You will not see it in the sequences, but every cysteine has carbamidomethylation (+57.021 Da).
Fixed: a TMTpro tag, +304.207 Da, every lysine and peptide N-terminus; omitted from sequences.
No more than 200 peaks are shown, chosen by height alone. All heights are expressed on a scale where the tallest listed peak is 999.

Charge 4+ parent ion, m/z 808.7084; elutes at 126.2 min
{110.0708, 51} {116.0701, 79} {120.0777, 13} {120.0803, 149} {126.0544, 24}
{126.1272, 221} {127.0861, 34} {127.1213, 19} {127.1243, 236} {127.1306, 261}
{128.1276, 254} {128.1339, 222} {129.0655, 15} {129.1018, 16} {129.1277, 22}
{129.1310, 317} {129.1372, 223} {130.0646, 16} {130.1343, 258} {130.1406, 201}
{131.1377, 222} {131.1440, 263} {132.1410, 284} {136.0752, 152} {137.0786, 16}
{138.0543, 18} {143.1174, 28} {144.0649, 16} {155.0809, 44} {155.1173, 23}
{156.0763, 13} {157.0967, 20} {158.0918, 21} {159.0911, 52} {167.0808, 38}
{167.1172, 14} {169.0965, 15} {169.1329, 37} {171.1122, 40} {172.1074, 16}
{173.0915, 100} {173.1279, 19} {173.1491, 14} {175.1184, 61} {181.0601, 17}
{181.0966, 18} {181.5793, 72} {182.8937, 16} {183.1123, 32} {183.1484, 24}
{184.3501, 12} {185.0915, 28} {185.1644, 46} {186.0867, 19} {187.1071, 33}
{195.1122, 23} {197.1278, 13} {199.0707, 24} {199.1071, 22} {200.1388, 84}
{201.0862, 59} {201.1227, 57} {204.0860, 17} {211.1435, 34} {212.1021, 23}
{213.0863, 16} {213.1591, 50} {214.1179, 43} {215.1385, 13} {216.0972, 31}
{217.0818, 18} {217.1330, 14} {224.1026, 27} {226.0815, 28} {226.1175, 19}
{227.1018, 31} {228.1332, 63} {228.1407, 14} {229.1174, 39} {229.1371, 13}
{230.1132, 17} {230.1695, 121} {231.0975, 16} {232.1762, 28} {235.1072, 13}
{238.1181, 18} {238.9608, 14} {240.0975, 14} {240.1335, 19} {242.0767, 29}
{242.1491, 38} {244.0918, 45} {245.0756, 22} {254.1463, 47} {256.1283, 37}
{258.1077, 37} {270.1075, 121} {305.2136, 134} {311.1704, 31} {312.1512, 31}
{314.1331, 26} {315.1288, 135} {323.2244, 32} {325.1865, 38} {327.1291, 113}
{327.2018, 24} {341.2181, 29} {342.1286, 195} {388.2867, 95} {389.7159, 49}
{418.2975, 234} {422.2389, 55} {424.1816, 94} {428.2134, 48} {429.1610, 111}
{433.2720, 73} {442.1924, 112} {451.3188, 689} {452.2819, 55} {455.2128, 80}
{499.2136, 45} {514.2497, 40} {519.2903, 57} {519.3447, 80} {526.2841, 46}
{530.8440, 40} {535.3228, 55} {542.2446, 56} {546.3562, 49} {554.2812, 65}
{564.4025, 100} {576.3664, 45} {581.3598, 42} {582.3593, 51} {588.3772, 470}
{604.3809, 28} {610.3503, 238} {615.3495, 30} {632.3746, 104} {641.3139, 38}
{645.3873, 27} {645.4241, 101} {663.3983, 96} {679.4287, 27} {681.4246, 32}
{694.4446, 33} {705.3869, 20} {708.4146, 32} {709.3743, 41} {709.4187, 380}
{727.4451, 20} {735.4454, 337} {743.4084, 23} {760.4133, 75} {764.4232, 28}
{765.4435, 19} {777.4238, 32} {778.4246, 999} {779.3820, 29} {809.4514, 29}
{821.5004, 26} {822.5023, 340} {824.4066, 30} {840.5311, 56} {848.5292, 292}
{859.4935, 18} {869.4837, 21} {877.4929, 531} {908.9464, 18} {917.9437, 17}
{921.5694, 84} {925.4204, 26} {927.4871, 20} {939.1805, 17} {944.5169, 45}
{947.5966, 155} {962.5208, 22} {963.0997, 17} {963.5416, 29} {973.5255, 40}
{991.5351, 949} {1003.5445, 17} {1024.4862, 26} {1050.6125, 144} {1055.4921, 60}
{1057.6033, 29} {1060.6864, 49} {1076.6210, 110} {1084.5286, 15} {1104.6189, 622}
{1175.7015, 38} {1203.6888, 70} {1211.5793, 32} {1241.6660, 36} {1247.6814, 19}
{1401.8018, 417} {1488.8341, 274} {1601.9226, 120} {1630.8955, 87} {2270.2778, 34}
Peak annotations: y1 +K (451.3188), y2 +H (588.3772), y3 +F (735.4454), y4 +L (848.5292), y5 +V (947.5966), y6 +I (1060.6864), y6++ (530.8440), y7 +D (1175.7015), y9 +PE (1401.8018), y10 +S (1488.8341), y11 +L (1601.9226), y13+++ +NL (610.3503), b1 +L (418.2975), b2 +T (519.3447), b3 +G (576.3664), b4 +S (663.3983), b5 +D (778.4246), b6 +V (877.4929), b7 +N (991.5351), b8 +L (1104.6189), b9 +V (1203.6888), b13 (1630.8955), b4-H2O (645.3873), b5-H2O (760.4133), b7-H2O (973.5255), a7 (963.5416), a8 (1076.6210), internal VA-CO (143.1174), internal SP-CO (157.0967), internal SP-H2O (167.0808), internal VA (171.1122), internal AE-CO (173.0915), internal LS-CO (173.1279), internal LS-H2O (183.1123), internal SP (185.0915), internal LV-CO (185.1644), internal PE-CO (199.1071), internal NL-CO (200.1388), internal AE (201.0862), internal LS (201.1227), internal LV (213.1591), internal VN (214.1179), internal EN-CO (216.0972), internal ED-CO (217.0818), internal EN-H2O (226.0815), internal PE (227.1018), internal NL (228.1332), internal DI (229.1174), internal EN (244.0918), internal ED (245.0756), internal SPE (314.1331), internal AEN (315.1288), internal VNL (327.2018), internal NLL (341.2181), internal PED (342.1286), internal AENL (428.2134), internal SPED (429.1610), internal PEDI (455.2128), internal PEDIV (554.2812), imm(H) (110.0708), imm(F) (120.0803), intact tag (305.2136), reporter (126.1272), reporter (127.1213), reporter (127.1243), reporter (127.1306), reporter (128.1276), reporter (128.1339), reporter (129.1277), reporter (129.1310), reporter (129.1372), reporter (130.1343), reporter (130.1406), reporter (131.1377), reporter (131.1440), reporter (132.1410), internal NL isotope (229.1371)
Top hit: LTGSDVNLVAENLLSPEDIVLFHK (confidence 99%)
Bonds covered: 20 of 23 | Stretches of unproven order: A10-E11, N12-L13, P16-E17

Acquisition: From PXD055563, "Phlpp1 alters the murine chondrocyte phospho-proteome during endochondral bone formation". Source organism: Mus musculus. The sample: material: chondrocytes; extract: total protein (unenriched); fraction: 09. The protease used was trypsin. Instrument used: Orbitrap Fusion Lumos.